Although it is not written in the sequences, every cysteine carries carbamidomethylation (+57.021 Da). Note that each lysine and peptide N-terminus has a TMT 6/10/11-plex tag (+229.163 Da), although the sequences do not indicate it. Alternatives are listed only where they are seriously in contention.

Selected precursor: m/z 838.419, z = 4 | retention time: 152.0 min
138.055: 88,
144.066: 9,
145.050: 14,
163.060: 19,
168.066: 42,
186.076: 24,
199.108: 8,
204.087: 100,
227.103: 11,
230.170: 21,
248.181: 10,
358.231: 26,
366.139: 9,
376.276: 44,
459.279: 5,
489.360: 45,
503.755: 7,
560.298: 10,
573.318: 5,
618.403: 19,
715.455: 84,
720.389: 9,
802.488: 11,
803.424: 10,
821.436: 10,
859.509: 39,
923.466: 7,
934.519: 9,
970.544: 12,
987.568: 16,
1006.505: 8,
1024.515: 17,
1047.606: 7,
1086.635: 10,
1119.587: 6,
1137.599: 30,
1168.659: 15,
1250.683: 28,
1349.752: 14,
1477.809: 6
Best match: not identified
Precursor neutral mass: 3349.647 Da

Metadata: The sample is from Homo sapiens. Sample conditions: material: lung tissue; clinical group: never-smoker lung adenocarcinoma without EGFR or ALK alteration; extract: tryptic peptides, high-pH reversed-phase fraction, global proteome; fraction: 4. Digestion enzyme: trypsin. Spectra were acquired by HCD fragmentation; the instrument was Q Exactive.